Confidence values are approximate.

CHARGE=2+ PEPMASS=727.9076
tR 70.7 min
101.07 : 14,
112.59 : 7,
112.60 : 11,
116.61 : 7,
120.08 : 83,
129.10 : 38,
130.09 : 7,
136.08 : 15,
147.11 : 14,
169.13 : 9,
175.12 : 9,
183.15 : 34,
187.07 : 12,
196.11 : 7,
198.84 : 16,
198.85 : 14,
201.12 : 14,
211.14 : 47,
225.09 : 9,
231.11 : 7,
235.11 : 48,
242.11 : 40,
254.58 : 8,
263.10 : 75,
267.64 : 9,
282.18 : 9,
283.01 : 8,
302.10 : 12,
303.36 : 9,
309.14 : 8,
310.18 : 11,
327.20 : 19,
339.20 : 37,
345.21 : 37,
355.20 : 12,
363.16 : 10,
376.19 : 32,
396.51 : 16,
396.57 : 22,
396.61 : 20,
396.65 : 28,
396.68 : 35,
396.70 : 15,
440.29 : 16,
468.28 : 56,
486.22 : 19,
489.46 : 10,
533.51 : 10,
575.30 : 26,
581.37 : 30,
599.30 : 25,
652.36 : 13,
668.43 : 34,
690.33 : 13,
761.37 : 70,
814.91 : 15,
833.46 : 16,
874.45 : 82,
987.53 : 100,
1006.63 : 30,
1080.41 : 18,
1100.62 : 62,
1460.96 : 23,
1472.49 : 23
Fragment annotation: 147.11 = y1 +K, 575.30 = y5, 690.33 = y6 +D, 761.37 = y7 +A, 874.45 = y8 +L, 987.53 = y9 +I, 1100.62 = y10 +I, 242.11 = b2 +(cam)-SP, 355.20 = b3 +L, 468.28 = b4 +I, 581.37 = b5 +I, 129.10 = y1-H2O, 130.09 = y1-NH3, 327.20 = a3, 440.29 = a4, 302.10 = internal-DAD
Proposed peptides: {"(cam)-SPLIILADADIEK": "65%"}
Neutral mass: 1453.801 Da

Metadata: The biological material was derived from Schistosoma mansoni. Conditions of this sample: material: esophageal fragment of adult worm; time: adult, 45 days after mouse infection. Proteins were cut into peptides with trypsin. Spectra from Q Exactive HF.